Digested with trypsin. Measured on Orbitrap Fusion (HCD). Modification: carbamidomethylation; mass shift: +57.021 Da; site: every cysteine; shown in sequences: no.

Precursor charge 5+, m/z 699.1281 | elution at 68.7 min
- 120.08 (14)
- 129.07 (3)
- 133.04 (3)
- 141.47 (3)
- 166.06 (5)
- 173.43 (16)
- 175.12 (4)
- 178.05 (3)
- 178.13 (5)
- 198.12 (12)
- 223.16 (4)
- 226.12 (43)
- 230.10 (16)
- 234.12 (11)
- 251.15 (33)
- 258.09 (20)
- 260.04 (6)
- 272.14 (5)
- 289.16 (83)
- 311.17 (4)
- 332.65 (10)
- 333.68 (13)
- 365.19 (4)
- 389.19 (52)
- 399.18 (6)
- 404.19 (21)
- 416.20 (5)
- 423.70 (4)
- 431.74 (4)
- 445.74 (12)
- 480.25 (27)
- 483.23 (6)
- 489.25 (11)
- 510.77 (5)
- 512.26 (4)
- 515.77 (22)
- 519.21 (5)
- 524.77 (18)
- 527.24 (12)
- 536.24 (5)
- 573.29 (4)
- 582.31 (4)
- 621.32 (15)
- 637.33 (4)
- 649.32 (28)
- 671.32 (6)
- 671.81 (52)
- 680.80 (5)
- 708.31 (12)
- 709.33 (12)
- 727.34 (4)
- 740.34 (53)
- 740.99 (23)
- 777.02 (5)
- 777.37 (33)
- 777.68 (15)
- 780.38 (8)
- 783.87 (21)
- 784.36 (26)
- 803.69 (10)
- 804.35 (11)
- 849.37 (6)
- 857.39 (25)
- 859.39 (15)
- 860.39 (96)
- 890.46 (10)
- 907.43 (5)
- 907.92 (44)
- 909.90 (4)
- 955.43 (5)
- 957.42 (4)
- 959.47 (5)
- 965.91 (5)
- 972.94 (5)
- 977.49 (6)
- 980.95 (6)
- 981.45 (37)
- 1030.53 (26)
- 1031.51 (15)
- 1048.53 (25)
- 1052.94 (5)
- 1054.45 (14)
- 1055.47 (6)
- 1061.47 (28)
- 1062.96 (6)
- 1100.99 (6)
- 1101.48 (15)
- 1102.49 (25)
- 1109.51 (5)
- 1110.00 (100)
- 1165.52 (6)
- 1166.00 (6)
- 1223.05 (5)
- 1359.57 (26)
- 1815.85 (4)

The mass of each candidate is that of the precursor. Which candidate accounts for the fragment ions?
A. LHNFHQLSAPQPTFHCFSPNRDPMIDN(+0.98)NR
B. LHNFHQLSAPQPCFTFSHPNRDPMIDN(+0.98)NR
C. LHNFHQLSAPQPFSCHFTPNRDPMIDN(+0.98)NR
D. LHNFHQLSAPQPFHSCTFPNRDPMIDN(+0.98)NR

Option B. Ion matches (b and y): 23 for A, 27 for B, 23 for C and 23 for D.

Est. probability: 98%
Peak assignments: imm. F (120.08), imm. C(cam) (133.04), y_1 (175.12), internal-PQ-CO (198.12), a_2 (223.16), internal-PQ (226.12), internal-PC-CO (230.10), b_2 (251.15), internal-PC (258.09), y_2-NH3 (272.14), y_2 (289.16), b_3 (365.19), b_6++ (389.19), internal-HNF (399.18), y_3 (404.19), b_7++ (445.74), b_8-H2O++ (480.25), internal-PNRD (483.23), b_8++ (489.25), b_4 (512.26), b_9-H2O++ (515.77), y_4 (519.21), b_9++ (524.77), internal-NFHQ (527.24), internal-HNFH (536.24), b_10++ (573.29), a_5 (621.32), b_11++ (637.33), b_5 (649.32), y_11++ (671.81), y_12++ (740.34), b_6 (777.37), y_13++ (783.87), y_14++ (857.39), y_7 (860.39), b_7 (890.46), y_15++ (907.92), y_8-H2O (957.42), b_8-H2O (959.47), y_16-NH3++ (972.94), b_8 (977.49), y_16++ (981.45), b_9-H2O (1030.53), b_9-NH3 (1031.51), b_9 (1048.53), y_17-NH3++ (1052.94), y_17++ (1061.47), y_18-H2O++ (1100.99), y_18-NH3++ (1101.48), y_18++ (1110.00), y_19-NH3++ (1165.52)